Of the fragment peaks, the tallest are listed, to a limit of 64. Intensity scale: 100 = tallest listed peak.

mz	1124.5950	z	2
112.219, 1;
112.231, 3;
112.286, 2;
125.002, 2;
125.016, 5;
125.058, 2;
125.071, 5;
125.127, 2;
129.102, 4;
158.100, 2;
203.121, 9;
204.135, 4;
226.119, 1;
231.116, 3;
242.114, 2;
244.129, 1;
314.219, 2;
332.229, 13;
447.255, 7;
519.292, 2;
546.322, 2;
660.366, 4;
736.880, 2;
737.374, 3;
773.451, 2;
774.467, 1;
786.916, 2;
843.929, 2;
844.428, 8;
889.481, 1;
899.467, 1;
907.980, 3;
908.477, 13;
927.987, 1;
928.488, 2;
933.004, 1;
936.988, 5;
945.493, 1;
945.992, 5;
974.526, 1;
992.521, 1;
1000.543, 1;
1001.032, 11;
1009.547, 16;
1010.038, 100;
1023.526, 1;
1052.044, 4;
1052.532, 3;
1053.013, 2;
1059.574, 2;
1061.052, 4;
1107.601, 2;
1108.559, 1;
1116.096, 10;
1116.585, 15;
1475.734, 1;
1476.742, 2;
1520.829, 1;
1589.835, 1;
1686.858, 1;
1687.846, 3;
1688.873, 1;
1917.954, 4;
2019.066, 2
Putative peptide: MVPGSGSINYLRAEINVDKGK (confidence 0.90)
Theoretical neutral mass: 2247.1682 Da; Mass error: +3.2 ppm; Bond coverage: 7 of 20; Taxon: Akkermansia muciniphila; Neutral mass: 2247.175 Da; Residues the ladder does not order: M1-V2, P3-E14, G20-K21
Fragment assignments:
129.102 → y1-H2O
203.121 → a2
204.135 → y2
231.116 → b2
242.114 → internal-PGS
314.219 → y3-H2O
332.229 → y3
447.255 → y4
546.322 → y5
660.366 → y6
773.451 → y7
1475.734 → b14
1476.742 → b14 13C

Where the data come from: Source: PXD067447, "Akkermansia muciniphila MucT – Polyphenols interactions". The specimen is from Akkermansia muciniphila ATCC BAA-835. Sample details: strain: MucT (ATCC BAA-835); material: cells; medium: basal medium; treatment: vehicle control; time: 21 h. enzyme=trypsin. Precursors were fragmented using HCD; instrument: Orbitrap Exploris 480.